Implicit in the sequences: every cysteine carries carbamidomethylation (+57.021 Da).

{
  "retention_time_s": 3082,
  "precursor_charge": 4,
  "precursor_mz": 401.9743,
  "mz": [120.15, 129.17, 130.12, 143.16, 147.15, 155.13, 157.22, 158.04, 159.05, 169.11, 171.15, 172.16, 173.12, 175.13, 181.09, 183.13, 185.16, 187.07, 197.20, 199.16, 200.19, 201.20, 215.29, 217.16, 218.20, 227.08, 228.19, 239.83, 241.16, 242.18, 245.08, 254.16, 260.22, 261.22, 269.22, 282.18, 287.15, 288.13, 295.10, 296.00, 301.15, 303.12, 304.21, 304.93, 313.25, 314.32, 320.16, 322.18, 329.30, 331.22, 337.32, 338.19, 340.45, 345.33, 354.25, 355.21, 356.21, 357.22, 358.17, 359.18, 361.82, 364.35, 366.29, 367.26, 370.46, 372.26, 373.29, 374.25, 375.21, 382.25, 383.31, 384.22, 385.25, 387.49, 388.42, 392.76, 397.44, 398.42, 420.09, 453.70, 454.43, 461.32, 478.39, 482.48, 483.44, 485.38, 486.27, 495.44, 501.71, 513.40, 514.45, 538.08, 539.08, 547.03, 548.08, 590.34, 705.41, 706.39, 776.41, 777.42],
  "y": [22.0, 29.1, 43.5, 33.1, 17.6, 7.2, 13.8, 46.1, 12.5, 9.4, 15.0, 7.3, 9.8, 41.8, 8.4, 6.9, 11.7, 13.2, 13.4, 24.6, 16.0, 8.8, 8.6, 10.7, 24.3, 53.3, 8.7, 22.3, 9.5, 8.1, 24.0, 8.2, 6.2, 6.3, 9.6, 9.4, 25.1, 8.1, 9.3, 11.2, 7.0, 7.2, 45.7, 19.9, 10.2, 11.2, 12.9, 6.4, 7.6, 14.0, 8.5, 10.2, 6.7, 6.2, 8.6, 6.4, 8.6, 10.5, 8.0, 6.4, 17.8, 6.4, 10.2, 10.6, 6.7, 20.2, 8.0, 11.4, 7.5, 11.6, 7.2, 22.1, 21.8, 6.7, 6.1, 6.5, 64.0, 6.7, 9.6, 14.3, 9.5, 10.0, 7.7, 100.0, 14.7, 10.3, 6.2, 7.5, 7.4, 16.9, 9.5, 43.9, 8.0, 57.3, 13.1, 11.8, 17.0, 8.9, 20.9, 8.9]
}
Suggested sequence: KASILEGLADEFRR - high
Chemical formula: C70H117N21O22; Calculated mass: 1603.8682 Da; Precursor mass error: -0.1 ppm; Observed mass: 1603.868 Da; Order taken from the database: K1-S3, L8-D10
Peaks accounted for:
- y1 +R, 175.13
- y2 +R, 331.22
- y3 +F, 478.39
- y4++ +E, 304.21
- y7++ +LAD, 453.70
- y8++ +G, 482.48
- y9++ +E, 547.03
- b3 +KAS, 287.15
- b5 +IL, 513.40
- b2-NH3, 183.13
- b4-H2O, 382.25
- immonium F, 120.15

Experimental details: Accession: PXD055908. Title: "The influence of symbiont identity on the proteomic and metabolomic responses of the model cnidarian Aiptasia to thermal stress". The sample was sourced from Exaiptasia diaphana. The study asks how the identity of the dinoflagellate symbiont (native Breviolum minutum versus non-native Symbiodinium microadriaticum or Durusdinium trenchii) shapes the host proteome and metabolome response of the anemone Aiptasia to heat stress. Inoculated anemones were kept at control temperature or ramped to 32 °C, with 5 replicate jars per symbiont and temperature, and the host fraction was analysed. Recorded for this sample: material: host tissue fraction (symbionts removed). The protease used was trypsin. For these measurements the instrument was Orbitrap Fusion Lumos and fragmentation was done by HCD. Fragments were measured at unit resolution, so match them within 0.5 m/z.